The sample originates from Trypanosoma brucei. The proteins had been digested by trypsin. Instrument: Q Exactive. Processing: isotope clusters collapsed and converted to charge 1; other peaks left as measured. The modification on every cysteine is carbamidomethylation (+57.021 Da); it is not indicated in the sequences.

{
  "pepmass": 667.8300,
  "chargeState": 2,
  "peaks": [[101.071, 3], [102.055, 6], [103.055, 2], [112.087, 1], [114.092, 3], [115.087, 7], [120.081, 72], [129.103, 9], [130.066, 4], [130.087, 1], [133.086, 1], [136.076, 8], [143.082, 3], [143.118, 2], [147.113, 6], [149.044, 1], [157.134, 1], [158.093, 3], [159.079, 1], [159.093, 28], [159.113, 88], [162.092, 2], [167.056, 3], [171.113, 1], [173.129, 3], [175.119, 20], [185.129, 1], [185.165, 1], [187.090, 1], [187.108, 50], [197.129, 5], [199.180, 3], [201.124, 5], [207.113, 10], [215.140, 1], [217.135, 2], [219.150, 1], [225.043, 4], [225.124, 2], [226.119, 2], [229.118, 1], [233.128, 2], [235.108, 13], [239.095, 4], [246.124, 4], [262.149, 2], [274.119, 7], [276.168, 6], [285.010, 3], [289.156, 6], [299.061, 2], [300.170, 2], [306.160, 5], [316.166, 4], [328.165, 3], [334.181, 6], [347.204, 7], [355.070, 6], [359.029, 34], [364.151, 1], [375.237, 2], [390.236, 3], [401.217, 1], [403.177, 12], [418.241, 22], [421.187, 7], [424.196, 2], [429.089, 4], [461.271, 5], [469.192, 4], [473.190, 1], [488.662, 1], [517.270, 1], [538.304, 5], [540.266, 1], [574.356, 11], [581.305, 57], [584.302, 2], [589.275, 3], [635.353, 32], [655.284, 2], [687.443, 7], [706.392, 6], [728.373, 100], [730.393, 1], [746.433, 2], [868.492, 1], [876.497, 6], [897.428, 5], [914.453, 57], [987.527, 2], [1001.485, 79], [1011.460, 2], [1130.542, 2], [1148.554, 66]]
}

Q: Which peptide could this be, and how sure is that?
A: SVFSWFYAATR
Confidence in the match: very strong, 99%

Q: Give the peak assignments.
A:
| m/z | ion |
|---|---|
| 112.087 | R-NH3 immonium |
| 115.087 | internal AA-CO |
| 120.081 | F immonium |
| 136.076 | Y immonium |
| 143.082 | internal AA |
| 158.093 | y1-NH3 |
| 159.093 | W immonium |
| 159.113 | a2 |
| 175.119 | y1 |
| 187.108 | b2 |
| 207.113 | internal FS-CO |
| 235.108 | internal FS |
| 246.124 | internal SW-CO |
| 274.119 | internal SW |
| 276.168 | y2 |
| 316.166 | b3-H2O |
| 347.204 | y3 |
| 401.217 | y4-NH3 |
| 403.177 | internal FSW-H2O |
| 418.241 | y4 |
| 421.187 | internal FSW |
| 581.305 | y5 |
| 589.275 | b5-H2O |
| 728.373 | y6 |
| 897.428 | y7-NH3 |
| 914.453 | y7 |
| 1001.485 | y8 |
| 1130.542 | y9-H2O |
| 1148.554 | y9 |

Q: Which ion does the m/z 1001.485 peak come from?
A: m/z 1001.485 = y8; the last 8 residues (SWFYAATR), charge 1+.